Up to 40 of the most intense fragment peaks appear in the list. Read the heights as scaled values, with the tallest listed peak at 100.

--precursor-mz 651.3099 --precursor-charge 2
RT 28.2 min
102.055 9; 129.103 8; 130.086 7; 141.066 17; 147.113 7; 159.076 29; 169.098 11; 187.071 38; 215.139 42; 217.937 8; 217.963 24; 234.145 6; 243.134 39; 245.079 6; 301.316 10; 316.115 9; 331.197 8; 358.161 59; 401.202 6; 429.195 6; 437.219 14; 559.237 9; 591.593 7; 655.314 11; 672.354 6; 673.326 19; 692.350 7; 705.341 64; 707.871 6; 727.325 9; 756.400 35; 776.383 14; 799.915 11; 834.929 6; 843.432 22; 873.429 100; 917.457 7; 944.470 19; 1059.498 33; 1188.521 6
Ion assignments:
  147.113 y1 +K
  705.341 y7
  776.383 y8 +A
  873.429 y9 +P
  437.219 y9²⁺
  944.470 y10 +A
  1059.498 y11 +D
  243.134 b2 +IE
  358.161 b3 +D
  429.195 b4 +A
  129.103 y1-H2O
  130.086 y1-NH3
  215.139 a2
  401.202 a4
  141.066 int. SA-H2O
  159.076 int. SA
  169.098 int. AP
  187.071 int. DA
  245.079 int. ED
  316.115 int. EDA
  559.237 int. PSTSAD
  102.055 imm. E
Top hit: IEDAPAPSTSADK
Confidence: 90%
Error: -7.2 ppm; Protein match: Nuclear autoantigenic sperm protein (Nasp, Q99MD9); Species: Mus musculus; Precursor neutral mass: 1300.605 Da; Residues whose order the peaks leave open: I1-E2, P7-D12

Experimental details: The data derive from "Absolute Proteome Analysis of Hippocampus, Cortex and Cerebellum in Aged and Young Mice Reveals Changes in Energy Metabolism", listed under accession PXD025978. Sample species: Mus musculus. Sample conditions: strain: C57BL/10J; extract: SDS lysate, MED FASP LysC and trypsin digest. The protein sample was treated with trypsin for digestion. Tandem mass spectra were obtained on Q Exactive HF by means of HCD fragmentation.